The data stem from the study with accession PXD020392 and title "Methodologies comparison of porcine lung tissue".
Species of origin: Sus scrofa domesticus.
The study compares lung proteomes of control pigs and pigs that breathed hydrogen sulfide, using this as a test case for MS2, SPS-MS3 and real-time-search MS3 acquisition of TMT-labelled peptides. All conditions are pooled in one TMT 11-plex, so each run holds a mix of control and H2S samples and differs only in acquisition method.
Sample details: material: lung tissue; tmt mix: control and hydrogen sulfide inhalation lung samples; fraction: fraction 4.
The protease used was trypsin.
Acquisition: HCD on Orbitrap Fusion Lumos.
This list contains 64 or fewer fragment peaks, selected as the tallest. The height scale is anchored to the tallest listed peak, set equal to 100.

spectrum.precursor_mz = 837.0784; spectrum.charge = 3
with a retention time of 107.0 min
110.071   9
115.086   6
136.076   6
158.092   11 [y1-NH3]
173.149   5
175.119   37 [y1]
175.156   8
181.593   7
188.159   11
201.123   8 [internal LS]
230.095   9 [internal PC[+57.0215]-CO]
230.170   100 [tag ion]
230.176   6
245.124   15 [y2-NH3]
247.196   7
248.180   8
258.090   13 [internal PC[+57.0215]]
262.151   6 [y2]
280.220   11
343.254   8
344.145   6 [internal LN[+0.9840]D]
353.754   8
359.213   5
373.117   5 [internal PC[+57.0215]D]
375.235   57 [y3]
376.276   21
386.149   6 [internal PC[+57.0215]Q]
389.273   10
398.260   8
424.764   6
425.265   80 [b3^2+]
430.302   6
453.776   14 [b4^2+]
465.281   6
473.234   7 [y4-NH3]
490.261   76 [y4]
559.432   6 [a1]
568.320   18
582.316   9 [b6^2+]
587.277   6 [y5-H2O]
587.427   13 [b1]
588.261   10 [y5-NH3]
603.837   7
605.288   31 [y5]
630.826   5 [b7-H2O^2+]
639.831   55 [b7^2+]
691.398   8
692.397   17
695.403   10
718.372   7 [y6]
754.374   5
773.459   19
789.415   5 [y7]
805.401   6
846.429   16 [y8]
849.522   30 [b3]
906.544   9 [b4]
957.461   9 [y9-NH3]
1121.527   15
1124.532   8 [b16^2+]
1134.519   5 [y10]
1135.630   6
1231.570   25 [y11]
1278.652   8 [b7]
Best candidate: [+229.1629]-K[+229.1629]FDGPC[+57.0215]DPC[+57.0215]QGALN[+0.9840]DLSR
Probability: 99%
Other possibilities: none in contention
Mods: a TMT 6/10/11-plex tag on the N-terminus, a TMT 6/10/11-plex tag on K1, carbamidomethylation on C6, carbamidomethylation on C9 and deamidation on N14 | Formula: C100[13C]8H171N27[15N]2O35S2 | Calculated mass: 2508.2143 Da | Precursor error: -0.4 ppm | Backbone bonds with an ion: 14 of 17 | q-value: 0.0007 | Precursor neutral mass: 2508.213 Da